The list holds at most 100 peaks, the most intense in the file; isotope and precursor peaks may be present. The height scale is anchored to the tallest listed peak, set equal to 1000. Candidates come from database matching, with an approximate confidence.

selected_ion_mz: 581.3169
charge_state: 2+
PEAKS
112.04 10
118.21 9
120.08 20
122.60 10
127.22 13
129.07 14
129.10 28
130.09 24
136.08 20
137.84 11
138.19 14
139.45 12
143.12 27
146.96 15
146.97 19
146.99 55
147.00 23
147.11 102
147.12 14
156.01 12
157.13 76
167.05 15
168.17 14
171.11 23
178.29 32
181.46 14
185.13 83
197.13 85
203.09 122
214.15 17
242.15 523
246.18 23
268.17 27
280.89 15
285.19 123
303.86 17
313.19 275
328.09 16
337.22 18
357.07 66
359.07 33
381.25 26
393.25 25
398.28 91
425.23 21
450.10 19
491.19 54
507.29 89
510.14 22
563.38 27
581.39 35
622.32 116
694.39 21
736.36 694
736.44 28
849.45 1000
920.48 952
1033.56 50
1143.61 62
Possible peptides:
1. AGLALNDNFVK (confidence 99%)
Mods: none
Formula: C52H84N14O16
Calculated monoisotopic mass: 1160.6190 Da
Error: +0.2 ppm
Share of listed intensity explained: 81%
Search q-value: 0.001
Protein match: Glyceraldehyde-3-phosphate dehydrogenase (A0A913WWP2)
Residues: 299-309
Order taken from the database: A1-G2
Labelled peaks: 120.08 -> imm F | 129.07 -> b2 | 129.10 -> y1-H2O | 130.09 -> y1-NH3 | 143.12 -> int. GL-CO | 147.11 -> y1 | 157.13 -> int. LA-CO | 171.11 -> int. GL | 185.13 -> int. LA | 214.15 -> a3 | 242.15 -> b3 | 246.18 -> y2 | 285.19 -> a4 | 313.19 -> b4 | 393.25 -> y3 | 425.23 -> y7^2 | 491.19 -> int. NDNF | 507.29 -> y4 | 622.32 -> y5 | 736.36 -> y6 | 849.45 -> y7 | 920.48 -> y8 | 1033.56 -> y9

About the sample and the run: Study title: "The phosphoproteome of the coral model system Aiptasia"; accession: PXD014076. Species sampled: Exaiptasia diaphana. Cleavage enzyme: trypsin. The software merged each recognised isotope cluster into one peak at charge 1.